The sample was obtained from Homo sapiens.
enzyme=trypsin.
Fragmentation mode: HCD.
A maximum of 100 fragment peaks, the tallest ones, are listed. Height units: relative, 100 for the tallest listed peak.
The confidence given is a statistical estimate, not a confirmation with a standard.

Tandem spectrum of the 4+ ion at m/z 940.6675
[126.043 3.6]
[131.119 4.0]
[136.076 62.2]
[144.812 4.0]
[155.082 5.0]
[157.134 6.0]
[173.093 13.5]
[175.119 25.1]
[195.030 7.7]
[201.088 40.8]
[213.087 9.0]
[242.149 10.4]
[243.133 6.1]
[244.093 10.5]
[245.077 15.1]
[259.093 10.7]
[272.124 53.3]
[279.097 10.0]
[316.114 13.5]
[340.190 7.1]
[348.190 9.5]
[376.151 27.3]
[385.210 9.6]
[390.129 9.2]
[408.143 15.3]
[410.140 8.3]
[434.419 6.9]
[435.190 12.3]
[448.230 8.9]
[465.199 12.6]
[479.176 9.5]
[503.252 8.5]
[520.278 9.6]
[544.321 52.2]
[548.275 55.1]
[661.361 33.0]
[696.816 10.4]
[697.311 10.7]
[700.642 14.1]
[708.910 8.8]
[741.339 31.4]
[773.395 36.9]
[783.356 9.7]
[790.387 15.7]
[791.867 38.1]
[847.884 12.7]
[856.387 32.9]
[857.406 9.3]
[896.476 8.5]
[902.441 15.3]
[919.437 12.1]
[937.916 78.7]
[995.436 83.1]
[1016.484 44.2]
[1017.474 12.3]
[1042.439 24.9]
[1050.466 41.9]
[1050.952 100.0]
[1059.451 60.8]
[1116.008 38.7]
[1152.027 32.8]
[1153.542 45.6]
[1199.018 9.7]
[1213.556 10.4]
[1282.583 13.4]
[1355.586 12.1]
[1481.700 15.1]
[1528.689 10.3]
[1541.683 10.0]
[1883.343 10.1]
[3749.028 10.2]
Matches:
1. AEAYLIEEMYDEAIQDYETAQEHNENDQQIR selected as M+1, probability 0.90
Formula: C159H236N42O62S; Intensity explained: 82%; Bond coverage: 23 of 30; Organism: Homo sapiens; Residues the ladder does not order: A1-E2, D11-A13, A20-Q21, N26-D27, Q28-I30
Peak assignments: 136.076 -> Y immonium, 173.093 -> a2, 175.119 -> y1, 201.088 -> b2, 242.149 -> internal-IQ, 243.133 -> internal-IE, 244.093 -> internal-QD, 245.077 -> internal-DE, 259.093 -> internal-EE, 272.124 -> b3, 279.097 -> internal-YD, 316.114 -> internal-DEA, 348.190 -> internal-AYL, 390.129 -> internal-YDE-18, 408.143 -> internal-YDE, 410.140 -> internal-MYD, 435.190 -> b4, 465.199 -> internal-YETA, 479.176 -> internal-YDEA, 520.278 -> a5, 544.321 -> y4, 548.275 -> b5, 661.361 -> b6, 696.816 -> y11-18^2+, 697.311 -> y11-17^2+, 741.339 -> y12^2+, 773.395 -> y6, 783.356 -> y13-17^2+, 790.387 -> b7, 791.867 -> y13^2+, 847.884 -> y14-17^2+, 856.387 -> y14^2+, 902.441 -> y7, 919.437 -> b8, 937.916 -> y15^2+, 995.436 -> y16^2+, 1016.484 -> y8, 1050.466 -> b9, 1050.952 -> y17-17^2+, 1059.451 -> y17^2+, 1116.008 -> y18^2+, 1153.542 -> y9, 1213.556 -> b10, 1282.583 -> y10, 1481.700 -> y12